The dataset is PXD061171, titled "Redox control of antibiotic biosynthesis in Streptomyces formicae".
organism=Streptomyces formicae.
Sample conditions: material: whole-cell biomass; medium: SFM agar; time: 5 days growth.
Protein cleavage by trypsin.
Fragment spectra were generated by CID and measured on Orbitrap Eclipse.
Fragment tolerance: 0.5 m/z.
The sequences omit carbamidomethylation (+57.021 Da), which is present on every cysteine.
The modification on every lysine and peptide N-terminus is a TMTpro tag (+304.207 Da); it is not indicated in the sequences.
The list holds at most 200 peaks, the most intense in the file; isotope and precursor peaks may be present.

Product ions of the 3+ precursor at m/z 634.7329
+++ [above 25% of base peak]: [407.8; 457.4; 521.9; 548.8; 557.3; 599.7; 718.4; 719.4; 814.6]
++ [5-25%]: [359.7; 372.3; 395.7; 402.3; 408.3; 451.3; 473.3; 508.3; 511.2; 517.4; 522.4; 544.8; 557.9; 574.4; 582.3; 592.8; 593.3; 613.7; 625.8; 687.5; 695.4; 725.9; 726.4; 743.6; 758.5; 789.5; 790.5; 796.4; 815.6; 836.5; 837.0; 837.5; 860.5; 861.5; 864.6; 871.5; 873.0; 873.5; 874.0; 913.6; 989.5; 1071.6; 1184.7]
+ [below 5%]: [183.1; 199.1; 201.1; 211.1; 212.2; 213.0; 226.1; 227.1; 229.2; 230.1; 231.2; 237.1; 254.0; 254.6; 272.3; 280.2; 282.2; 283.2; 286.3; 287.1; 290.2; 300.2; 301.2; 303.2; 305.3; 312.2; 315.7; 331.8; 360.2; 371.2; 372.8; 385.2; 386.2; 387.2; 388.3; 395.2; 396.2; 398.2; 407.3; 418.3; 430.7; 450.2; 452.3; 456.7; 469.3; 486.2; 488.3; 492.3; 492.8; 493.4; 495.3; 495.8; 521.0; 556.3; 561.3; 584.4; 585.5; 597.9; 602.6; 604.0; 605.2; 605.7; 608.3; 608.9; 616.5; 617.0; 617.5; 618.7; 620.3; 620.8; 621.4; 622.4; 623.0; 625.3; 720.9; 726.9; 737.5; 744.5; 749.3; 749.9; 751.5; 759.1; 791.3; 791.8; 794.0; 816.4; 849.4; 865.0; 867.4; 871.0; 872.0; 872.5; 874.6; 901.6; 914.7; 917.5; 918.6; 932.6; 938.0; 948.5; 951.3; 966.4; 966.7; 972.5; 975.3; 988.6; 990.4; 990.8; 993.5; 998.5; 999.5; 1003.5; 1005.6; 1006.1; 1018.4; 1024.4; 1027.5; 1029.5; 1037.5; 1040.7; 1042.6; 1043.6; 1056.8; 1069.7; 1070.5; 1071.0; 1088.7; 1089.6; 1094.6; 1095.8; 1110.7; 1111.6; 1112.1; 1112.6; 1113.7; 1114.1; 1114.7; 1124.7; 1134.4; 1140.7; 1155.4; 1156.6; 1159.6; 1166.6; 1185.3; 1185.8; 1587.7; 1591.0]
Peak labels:
mz,ion
372.3,b4 2+
395.2,y7 2+
407.8,b5 2+
418.3,b1
430.7,y8 2+
457.4,b6 2+
508.3,y4
517.4,b2
521.9,b7 2+
544.8,y10 2+
548.8,b8-H2O 2+
557.3,b8 2+
592.8,b9 2+
621.4,y5
718.4,y6
719.4,y6 M+1
743.6,b4
744.5,b4 M+1
789.5,y7
790.5,y7 M+1
814.6,b5
815.6,b5 M+1
860.5,y8
861.5,y8 M+1
864.6,b14 2+
913.6,b6
914.7,b6 M+1
989.5,y9
990.4,y9 M+1
1042.6,b7
1043.6,b7 M+1
1071.6,y10-NH3
1113.7,b8
1184.7,b9
Sequence: LVLLAVEAAPLPVHR
Reliability: almost certain, 99%
Chemical formula: C83[13C]7H153N21[15N]2O21
Theoretical neutral mass: 1901.1787 Da
Mass error: -1.0 ppm
Protein: Cys-tRNA(Pro) deacylase YbaK (KY5_1678, A0A291Q5B6)
Residues: 238-252
Taxon: Streptomyces formicae